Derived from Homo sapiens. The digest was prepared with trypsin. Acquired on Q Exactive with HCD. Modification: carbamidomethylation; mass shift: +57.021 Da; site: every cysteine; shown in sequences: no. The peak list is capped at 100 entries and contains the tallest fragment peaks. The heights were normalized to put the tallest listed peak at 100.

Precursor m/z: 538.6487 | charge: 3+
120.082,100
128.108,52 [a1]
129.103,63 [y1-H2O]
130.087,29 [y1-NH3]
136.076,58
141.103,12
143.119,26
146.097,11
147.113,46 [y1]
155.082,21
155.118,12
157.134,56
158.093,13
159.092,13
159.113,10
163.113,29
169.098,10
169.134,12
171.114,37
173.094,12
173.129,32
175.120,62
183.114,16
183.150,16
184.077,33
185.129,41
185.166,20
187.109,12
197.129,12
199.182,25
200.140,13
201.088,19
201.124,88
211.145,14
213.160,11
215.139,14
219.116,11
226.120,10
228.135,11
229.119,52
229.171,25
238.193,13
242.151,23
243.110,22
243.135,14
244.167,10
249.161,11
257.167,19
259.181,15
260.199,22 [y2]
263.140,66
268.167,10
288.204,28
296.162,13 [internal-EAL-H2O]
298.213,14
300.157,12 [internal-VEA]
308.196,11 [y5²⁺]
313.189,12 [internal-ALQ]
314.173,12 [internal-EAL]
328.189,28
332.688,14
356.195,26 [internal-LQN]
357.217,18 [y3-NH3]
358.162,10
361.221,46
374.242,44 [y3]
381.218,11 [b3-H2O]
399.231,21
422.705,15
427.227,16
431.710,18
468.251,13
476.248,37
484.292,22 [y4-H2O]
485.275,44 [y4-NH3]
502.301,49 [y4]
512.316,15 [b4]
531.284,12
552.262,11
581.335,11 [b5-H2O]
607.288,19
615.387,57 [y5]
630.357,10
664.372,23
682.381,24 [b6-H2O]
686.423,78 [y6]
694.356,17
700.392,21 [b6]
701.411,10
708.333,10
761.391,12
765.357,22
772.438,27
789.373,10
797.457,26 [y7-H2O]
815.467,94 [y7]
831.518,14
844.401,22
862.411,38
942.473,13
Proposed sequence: (ac)-IKDLSTVEALQNLK
Match confidence: high
Formula: C71H124N18O24
Mass error: +12.8 ppm
Explained intensity: 32%
Taxon: Homo sapiens
Stretches of unproven order: I1-L4, S5-T6